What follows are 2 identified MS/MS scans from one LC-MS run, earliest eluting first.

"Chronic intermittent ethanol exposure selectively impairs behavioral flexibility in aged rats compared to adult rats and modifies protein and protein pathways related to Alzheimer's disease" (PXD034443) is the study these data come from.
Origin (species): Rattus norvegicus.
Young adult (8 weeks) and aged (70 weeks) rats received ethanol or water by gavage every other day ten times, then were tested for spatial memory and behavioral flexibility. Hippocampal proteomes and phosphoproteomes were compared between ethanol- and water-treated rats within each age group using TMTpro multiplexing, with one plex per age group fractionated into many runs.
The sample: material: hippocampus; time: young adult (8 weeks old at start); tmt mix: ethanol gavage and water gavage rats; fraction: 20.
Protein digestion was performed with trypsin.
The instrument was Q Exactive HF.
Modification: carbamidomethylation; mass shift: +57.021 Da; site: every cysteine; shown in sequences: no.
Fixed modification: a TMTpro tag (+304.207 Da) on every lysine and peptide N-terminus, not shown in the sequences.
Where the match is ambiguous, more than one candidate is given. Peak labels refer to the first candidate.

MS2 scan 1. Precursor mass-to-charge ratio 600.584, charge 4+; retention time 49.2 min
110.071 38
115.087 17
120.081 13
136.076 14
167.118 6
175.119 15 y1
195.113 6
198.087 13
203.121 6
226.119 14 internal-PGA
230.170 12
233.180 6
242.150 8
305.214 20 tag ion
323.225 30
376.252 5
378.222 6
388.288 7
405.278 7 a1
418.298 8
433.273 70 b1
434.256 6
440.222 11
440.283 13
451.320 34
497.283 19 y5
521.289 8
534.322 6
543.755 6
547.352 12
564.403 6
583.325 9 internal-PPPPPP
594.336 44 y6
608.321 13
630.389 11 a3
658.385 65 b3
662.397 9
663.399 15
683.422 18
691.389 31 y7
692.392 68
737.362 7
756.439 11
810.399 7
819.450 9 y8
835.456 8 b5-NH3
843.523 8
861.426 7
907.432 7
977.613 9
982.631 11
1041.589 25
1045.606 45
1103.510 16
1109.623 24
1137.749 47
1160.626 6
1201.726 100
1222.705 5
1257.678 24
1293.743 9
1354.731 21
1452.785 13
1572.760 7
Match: QPQPPPPPPPATAQPPPGAPR
ID confidence: high

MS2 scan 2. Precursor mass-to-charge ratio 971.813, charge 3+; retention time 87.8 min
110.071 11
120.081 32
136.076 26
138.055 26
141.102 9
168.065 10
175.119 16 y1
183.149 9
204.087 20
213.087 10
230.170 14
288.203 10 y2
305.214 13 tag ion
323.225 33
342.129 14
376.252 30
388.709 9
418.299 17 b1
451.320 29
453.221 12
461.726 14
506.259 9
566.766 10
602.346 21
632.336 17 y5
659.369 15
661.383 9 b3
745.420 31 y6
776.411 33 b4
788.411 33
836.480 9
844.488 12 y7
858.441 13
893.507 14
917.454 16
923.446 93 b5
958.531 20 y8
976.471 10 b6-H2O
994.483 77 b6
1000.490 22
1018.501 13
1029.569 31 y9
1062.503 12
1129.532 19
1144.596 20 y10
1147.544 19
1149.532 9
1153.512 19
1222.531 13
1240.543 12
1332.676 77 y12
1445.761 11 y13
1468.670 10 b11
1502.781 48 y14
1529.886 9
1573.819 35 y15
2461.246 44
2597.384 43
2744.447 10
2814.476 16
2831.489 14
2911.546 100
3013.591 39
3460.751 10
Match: LNEDM(+15.99)ACSVAGITSDANVLTNELR
ID confidence: very high